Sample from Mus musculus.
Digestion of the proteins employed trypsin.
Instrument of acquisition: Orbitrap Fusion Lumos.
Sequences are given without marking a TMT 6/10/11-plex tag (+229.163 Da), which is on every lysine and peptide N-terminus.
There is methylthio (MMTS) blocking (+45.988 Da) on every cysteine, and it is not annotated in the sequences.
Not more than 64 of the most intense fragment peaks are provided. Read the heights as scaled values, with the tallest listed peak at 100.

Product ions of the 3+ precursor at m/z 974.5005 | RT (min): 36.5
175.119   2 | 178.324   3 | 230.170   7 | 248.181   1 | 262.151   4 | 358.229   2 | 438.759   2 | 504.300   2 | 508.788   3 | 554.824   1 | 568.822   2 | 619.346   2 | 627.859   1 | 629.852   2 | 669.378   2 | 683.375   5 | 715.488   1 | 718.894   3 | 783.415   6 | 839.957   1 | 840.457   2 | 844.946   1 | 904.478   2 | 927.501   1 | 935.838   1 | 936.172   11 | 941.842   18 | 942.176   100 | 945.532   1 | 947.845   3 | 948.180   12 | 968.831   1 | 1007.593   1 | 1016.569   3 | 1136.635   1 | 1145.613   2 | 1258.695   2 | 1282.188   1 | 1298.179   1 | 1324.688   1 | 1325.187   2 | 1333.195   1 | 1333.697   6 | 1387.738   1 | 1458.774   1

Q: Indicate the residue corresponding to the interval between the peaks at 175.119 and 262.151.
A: The interval measures 87.032 and matches serine (S), residue mass 87.032.

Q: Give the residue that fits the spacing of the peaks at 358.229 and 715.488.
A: With a residue mass of 357.258, lysine (K) with a TMT 6/10/11-plex tag matches the gap of 357.259.

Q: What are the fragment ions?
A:
  175.119 y1 +R
  262.151 y2 +S
  438.759 y5^2+ +QKE
  358.229 b1 +Q
  715.488 b2 +K
  1007.593 b4 +YE
  504.300 b4^2+
  1136.635 b5 +E
  568.822 b5^2+
  619.346 b6^2+ +T
  683.375 b7^2+ +Q
  718.894 b8^2+ +A
  783.415 b9^2+ +E
  839.957 b10^2+ +L
  904.478 b11^2+ +E
  945.532 y6-H3PO4
  1016.569 y7-H3PO4
  508.788 y7-H3PO4^2+
  1145.613 y8-H3PO4
  1258.695 y9-H3PO4
  629.852 y9-H3PO4^2+
  1387.738 y10-H3PO4
  1458.774 y11-H3PO4
  941.842 precursor-H3PO4^3+
  968.831 precursor-NH3^3+
  230.170 tag ion
  840.457 b10^2+ isotope

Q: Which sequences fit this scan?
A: {"QKYEETQAELEAS[Phospho]QKESR": "98%"}

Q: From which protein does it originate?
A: Myosin-4 (Myh4, Q5SX39), residues 1462 to 1479.

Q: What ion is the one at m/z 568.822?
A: For m/z 568.822, the assignment is b5^2+: the first 5 residues (QKYEE), charge 2+.

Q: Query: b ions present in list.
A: b1, b2, b4, b5, b6, b7, b8, b9, b10 and b11.

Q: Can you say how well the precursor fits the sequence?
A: The deviation from the calculated m/z of 974.5002 is +0.3 ppm.